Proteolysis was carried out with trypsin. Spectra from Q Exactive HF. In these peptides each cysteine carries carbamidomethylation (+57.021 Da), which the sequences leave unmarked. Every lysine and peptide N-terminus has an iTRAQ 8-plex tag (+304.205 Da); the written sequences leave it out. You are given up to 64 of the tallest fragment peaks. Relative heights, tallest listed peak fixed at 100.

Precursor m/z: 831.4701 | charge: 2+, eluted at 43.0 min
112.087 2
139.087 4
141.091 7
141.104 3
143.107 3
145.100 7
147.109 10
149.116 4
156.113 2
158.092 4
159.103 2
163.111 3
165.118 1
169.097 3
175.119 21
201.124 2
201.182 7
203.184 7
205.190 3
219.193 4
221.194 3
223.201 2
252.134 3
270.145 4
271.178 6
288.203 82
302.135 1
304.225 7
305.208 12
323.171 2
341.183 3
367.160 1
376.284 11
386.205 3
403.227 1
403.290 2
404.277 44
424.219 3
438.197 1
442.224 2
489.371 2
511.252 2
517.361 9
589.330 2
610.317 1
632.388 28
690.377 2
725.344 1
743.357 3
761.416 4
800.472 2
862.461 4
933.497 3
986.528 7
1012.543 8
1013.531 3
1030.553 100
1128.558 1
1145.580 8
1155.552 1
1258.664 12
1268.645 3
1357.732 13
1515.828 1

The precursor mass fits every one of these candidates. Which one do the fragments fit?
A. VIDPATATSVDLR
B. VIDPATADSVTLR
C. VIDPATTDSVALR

The answer is A. The number of matched b and y ions is 15 for A, 13 for B and 12 for C.

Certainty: confident
Annotated peaks: 1030.553 is y10 | 288.203 is y2 | 404.277 is b1 | 632.388 is b3 | 175.119 is y1 | 1258.664 is y12 | 376.284 is a1 | 517.361 is b2 | 1012.543 is y10-H2O | 1145.580 is y11 | 271.178 is y2-NH3 | 761.416 is y7 | 158.092 is y1-NH3 | 270.145 is internal PAT | 862.461 is y8 | 1013.531 is y10-NH3 | 933.497 is y9 | 169.097 is internal PA | 141.104 is internal PA-CO | 341.183 is internal PATA | 252.134 is internal PAT-H2O | 386.205 is y3-NH3 | 690.377 is y6 | 589.330 is y5 | 489.371 is a2 | 800.472 is b5 | 112.087 is Imm-R-NH3 | 403.227 is y3 | 1128.558 is y11-NH3 | 302.135 is internal SVD